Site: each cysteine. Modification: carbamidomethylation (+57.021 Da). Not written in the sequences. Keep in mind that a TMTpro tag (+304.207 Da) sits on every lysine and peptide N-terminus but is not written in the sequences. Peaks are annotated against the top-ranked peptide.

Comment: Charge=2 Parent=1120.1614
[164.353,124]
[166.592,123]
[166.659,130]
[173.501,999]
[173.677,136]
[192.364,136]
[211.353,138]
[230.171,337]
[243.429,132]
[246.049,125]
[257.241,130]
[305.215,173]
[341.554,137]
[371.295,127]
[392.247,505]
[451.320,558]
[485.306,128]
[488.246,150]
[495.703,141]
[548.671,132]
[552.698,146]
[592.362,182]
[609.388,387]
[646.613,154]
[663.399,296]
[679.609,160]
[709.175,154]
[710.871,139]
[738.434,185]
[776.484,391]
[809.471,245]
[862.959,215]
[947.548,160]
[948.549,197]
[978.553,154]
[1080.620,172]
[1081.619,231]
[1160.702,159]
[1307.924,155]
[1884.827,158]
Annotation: 451.32 [y1] | 609.39 [y3] | 738.43 [y4] | 809.47 [y5] | 1080.62 [y8] | 392.25 [b1] | 592.36 [b3] | 663.40 [b4] | 776.48 [b5] | 947.55 [b7] | 305.22 [cleaved tag] | 1081.62 [y8 M+1]
Proposed sequence: SLSALGNVISALAEGTK (prob. 99%)
PTMs: only the fixed ones
Calculated monoisotopic mass: 2238.3080 Da
Backbone bonds with an ion: 10 of 16
Observed mass: 2238.308 Da
Order not shown by the fragments: L2-S3, G6-N7, V8-I9, S10-L12, G15-T16

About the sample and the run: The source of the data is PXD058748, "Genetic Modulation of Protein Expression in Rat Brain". Organism(s): Rattus norvegicus. Sample conditions: material: whole brain. The enzyme used for digestion was trypsin. These are HCD spectra acquired on Orbitrap Fusion.